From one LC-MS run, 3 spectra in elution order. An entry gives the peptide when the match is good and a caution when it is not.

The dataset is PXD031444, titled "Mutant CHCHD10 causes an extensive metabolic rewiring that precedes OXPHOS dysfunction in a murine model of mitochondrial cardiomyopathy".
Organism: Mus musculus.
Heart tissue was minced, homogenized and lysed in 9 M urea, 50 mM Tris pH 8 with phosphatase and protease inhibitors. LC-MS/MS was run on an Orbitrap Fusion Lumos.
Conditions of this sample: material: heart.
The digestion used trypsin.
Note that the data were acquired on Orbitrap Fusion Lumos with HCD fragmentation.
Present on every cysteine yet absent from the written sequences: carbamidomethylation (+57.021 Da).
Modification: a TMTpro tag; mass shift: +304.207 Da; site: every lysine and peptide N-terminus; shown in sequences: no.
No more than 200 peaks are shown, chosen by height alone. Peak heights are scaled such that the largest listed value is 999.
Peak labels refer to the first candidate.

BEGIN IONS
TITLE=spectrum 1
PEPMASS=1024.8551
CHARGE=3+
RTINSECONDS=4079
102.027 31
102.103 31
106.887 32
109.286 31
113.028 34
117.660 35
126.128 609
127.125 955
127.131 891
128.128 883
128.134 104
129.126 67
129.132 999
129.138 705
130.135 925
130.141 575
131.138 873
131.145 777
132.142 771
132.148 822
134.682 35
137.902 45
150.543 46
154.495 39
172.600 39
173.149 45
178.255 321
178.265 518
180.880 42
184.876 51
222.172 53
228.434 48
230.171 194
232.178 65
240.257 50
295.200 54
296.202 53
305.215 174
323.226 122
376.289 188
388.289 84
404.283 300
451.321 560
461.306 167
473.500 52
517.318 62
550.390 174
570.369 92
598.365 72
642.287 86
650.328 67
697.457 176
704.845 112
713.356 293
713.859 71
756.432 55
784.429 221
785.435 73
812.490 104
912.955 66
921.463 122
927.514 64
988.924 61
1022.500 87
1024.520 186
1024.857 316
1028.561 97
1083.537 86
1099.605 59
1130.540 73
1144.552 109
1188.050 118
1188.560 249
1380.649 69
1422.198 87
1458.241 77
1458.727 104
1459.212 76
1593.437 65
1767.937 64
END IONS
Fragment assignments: reporter ion (126.128); reporter ion (127.125); reporter ion (127.131); reporter ion (128.128); reporter ion (128.134); reporter ion (129.126); reporter ion (129.132); reporter ion (129.138); reporter ion (130.135); reporter ion (130.141); reporter ion (131.138); reporter ion (131.145); reporter ion (132.142); reporter ion (132.148); tag ion (305.215); a1+ (376.289); b1+ (404.283); y1+ (451.321); b2+ (461.306); y2+ (550.390); a3+ (570.369); b3+ (598.365); PSDRAD internal (642.287); y9-H2O++ (650.328); y3+ (697.457); b11-NH3++ (704.845); b11++ (713.356); b11++ 13C (713.859); a5+ (756.432); b5+ (784.429); b5+ 13C (785.435); y4+ (812.490); b15-NH3++ (912.955); b15++ (921.463); y5+ (927.514); b17++ (1022.500); prec+++ (1024.520); prec+++ 13C (1024.857); y6+ (1028.561); b8+ (1083.537); y7+ (1099.605); b19++ (1130.540); b20++ (1188.050); b20++ 13C (1188.560)
First choice: VGHGEPSDRADVVMSMATDDFVK via the M+1 peak
Est. probability: 99%
Explained intensity: 83%
Backbone bonds with an ion: 14 of 22
From protein: Hydroxysteroid dehydrogenase-like protein 2 (Hsdl2, Q2TPA8)
Residues: 428-450
Species: Mus musculus
Measured neutral mass: 3071.543 Da (M+1 peak)
Residues the ladder does not order: G4-E5, P6-D8, R9-D11, V12-S15

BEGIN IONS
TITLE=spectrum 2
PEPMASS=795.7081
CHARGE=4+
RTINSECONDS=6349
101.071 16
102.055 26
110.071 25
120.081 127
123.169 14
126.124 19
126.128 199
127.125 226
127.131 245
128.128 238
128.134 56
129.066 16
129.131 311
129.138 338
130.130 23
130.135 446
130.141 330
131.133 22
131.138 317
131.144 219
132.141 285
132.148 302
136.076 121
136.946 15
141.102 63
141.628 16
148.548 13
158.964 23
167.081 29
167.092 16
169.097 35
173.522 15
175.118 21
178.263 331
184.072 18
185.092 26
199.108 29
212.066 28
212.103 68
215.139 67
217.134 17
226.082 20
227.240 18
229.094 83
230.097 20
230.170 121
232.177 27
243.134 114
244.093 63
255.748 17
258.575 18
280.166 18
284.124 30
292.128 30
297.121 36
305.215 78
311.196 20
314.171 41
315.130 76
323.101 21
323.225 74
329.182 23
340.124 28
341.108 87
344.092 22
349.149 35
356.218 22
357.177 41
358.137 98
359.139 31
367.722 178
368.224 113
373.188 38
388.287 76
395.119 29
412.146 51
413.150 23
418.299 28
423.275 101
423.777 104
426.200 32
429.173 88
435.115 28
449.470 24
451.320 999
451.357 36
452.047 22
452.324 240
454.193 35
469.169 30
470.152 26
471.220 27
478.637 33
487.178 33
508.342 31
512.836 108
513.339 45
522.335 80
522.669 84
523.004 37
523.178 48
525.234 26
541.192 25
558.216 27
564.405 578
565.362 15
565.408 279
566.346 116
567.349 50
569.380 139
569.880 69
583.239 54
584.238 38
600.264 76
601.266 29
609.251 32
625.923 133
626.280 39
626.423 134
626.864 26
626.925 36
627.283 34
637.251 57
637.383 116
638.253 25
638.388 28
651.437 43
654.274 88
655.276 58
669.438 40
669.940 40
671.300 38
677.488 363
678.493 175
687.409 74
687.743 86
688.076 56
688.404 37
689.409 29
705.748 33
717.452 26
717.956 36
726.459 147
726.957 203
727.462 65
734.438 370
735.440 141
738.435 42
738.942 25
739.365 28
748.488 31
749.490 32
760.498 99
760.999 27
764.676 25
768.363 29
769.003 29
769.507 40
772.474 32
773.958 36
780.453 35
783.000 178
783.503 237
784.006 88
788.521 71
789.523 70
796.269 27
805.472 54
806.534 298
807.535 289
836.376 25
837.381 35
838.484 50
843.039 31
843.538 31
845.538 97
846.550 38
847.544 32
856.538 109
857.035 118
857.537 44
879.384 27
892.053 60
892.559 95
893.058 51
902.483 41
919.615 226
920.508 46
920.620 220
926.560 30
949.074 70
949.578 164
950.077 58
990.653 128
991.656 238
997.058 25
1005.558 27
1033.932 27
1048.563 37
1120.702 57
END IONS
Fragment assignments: F immonium (120.081); reporter ion (126.124); reporter ion (126.128); reporter ion (127.125); reporter ion (127.131); reporter ion (128.128); reporter ion (128.134); reporter ion (129.131); reporter ion (129.138); reporter ion (130.130); reporter ion (130.135); reporter ion (130.141); reporter ion (131.133); reporter ion (131.138); reporter ion (131.144); reporter ion (132.141); reporter ion (132.148); Y immonium (136.076); GAD internal (244.093); DAP internal (284.124); YAG internal (292.128); tag ion (305.215); AGAD internal (315.130); ANY internal (349.149); y4++ (367.722); y4++ 13C (368.224); y1+ (451.320); y1+ 13C (452.324); b4++ (512.836); b4++ 13C (513.339); y2+ (566.346); y2+ 13C (567.349); b5++ (569.380); b5++ 13C (569.880); b6++ (625.923); b6++ 13C (626.423); b6++ 13C2 (626.925); y3+ (637.383); y3+ 13C (638.388); b7++ (669.438); b7++ 13C (669.940); b8-H2O++ (717.452); b8-H2O++ 13C (717.956); b8++ (726.459); b8++ 13C (726.957); b8++ 13C2 (727.462); y4+ (734.438); y4+ 13C (735.440); b9++ (783.000); b9++ 13C (783.503); b9++ 13C2 (784.006); y5+ (805.472); b10++ (856.538); b10++ 13C (857.035); b10++ 13C2 (857.537); b11++ (892.053); b11++ 13C (892.559); b11++ 13C2 (893.058); y6-H2O+ (902.483); y6+ (920.508); b12++ (949.074); b12++ 13C (949.578); b12++ 13C2 (950.077); y8+ (1048.563)
First choice: SSLKLLSNLFANYAGADAPADK via the M+1 peak
Est. probability: 98%
Explained intensity: 53%
Backbone bonds with an ion: 16 of 21
From protein: Myosin-7 (Myh7, Q91Z83)
Residues: 612-633
Species: Mus musculus
Measured neutral mass: 3178.803 Da (M+1 peak)
Residues the ladder does not order: S1-K4, Y13-A14, G15-A16

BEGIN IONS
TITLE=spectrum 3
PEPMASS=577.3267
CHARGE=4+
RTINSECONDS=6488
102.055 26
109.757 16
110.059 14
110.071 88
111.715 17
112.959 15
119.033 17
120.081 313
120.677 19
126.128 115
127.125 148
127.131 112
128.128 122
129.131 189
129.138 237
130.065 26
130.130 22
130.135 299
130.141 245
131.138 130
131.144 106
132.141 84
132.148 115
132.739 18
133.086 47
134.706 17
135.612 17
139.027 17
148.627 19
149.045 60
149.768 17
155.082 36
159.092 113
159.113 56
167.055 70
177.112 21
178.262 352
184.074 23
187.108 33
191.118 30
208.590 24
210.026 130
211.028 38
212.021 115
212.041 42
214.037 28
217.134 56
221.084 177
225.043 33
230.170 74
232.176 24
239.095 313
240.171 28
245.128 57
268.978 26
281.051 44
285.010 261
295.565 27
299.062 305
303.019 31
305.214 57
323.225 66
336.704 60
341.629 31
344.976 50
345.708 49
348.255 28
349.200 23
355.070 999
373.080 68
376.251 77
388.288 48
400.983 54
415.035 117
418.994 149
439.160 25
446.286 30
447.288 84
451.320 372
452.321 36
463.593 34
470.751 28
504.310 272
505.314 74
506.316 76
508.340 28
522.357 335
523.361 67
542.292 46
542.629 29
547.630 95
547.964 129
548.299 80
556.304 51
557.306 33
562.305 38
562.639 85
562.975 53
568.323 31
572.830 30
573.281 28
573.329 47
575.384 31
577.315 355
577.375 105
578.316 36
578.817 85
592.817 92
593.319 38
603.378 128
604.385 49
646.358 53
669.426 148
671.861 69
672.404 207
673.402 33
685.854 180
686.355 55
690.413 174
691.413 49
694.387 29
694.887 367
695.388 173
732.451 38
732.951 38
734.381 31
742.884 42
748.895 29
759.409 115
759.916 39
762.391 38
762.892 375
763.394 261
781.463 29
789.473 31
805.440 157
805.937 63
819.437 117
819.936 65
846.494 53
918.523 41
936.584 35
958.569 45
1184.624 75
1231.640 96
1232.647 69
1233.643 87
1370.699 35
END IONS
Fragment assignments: none made
First choice: unidentified
Measured neutral mass: 2305.278 Da